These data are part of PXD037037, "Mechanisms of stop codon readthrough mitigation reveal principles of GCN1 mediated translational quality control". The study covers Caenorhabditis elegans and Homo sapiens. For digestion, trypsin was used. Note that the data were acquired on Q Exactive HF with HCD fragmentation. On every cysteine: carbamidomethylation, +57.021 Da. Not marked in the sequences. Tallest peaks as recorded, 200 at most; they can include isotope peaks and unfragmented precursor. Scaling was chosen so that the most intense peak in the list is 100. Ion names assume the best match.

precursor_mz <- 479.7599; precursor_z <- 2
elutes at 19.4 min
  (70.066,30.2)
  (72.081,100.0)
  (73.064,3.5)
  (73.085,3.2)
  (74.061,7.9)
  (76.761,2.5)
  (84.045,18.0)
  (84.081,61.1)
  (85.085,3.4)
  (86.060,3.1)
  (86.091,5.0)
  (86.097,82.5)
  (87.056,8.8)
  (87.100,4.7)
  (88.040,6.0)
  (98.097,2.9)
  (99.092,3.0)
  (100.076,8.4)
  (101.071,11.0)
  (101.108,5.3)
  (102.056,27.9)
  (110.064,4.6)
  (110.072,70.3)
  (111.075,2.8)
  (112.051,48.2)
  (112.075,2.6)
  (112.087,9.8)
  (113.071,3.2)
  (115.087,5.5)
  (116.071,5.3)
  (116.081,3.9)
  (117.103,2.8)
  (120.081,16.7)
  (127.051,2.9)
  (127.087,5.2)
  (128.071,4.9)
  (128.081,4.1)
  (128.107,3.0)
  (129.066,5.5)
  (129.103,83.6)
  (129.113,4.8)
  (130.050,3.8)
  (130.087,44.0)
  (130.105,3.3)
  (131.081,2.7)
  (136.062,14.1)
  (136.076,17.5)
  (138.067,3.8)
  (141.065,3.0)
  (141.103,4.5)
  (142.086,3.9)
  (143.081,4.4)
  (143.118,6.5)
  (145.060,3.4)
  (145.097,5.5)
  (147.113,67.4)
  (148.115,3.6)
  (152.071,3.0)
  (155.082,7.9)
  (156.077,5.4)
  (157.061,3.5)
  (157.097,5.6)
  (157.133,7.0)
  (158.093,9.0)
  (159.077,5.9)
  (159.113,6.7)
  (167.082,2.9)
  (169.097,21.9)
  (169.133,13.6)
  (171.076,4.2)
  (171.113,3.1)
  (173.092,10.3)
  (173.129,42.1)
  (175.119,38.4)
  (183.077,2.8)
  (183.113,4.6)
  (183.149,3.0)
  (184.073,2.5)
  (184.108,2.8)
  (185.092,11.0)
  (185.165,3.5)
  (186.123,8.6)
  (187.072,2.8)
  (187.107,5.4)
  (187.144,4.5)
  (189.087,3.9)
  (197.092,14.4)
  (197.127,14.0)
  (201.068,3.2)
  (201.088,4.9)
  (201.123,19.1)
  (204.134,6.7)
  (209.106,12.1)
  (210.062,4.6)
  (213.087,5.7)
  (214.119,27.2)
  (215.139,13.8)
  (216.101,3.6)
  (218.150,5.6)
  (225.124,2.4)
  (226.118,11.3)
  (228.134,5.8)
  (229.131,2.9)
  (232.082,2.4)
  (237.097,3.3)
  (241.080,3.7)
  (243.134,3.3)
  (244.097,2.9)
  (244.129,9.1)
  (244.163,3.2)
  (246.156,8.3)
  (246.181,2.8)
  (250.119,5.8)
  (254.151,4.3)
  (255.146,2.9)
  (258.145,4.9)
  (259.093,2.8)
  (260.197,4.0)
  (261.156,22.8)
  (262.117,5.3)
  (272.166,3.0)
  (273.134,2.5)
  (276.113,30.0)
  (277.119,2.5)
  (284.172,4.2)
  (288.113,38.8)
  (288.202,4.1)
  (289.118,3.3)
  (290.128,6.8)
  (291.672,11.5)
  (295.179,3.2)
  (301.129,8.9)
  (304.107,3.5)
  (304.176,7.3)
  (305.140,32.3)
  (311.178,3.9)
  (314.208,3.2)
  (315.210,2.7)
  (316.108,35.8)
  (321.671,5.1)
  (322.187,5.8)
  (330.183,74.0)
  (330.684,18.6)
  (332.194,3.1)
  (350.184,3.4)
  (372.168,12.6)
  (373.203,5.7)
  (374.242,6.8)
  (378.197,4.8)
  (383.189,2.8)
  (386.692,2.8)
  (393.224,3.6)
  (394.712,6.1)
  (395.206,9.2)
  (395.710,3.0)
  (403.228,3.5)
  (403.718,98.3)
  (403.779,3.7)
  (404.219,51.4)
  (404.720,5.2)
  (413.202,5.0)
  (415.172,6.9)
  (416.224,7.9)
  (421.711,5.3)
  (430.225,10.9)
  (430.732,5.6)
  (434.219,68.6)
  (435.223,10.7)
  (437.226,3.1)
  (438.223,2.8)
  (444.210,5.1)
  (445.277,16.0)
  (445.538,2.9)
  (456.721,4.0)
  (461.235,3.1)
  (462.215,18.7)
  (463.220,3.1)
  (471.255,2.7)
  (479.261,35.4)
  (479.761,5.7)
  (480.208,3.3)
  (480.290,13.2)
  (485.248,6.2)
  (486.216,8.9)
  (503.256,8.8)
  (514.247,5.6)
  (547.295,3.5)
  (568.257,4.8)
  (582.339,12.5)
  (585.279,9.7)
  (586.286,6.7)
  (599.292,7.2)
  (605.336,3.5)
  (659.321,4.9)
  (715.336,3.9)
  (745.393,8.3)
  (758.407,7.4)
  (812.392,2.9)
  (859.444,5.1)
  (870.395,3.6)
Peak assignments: [(147.113, "y1+ +K"), (261.156, "y2+ +N"), (374.242, "y3+ +I"), (445.277, "y4+ +A"), (582.339, "y5+ +H"), (291.672, "y5++"), (745.393, "y6+ +Y"), (373.203, "y6++"), (859.444, "y7+ +N"), (430.225, "y7++"), (214.119, "b2+ +VN"), (514.247, "b4+ +YH"), (585.279, "b5+ +A"), (129.103, "y1-H2O+"), (130.087, "y1-NH3+"), (244.129, "y2-NH3+"), (421.711, "y7-NH3++"), (197.092, "b2-NH3+"), (568.257, "b5-NH3+"), (186.123, "a2+"), (479.761, "parent++"), (322.187, "int HAI"), (372.168, "int YHA"), (415.172, "int NYH"), (485.248, "int YHAI"), (72.081, "immonium V"), (84.081, "immonium K-NH3"), (86.097, "immonium L/I"), (87.056, "immonium N"), (101.108, "immonium K"), (110.072, "immonium H"), (136.076, "immonium Y"), (73.085, "immonium V isotope"), (85.085, "immonium K-NH3 isotope"), (87.100, "immonium L/I isotope"), (111.075, "immonium H isotope"), (148.115, "y1+ isotope"), (586.286, "b5+ isotope")]
What it could be: {"VNYHAINK": "confident, 99%"}
Elemental formula: C43H67N13O12 | Calculated mass: 957.5032 Da | Precursor mass error: +2.1 ppm | Explained intensity: 35% | Bonds covered: 7 of 7 | Taxon: Caenorhabditis elegans | Precursor neutral mass: 957.505 Da | Stretches of unproven order: none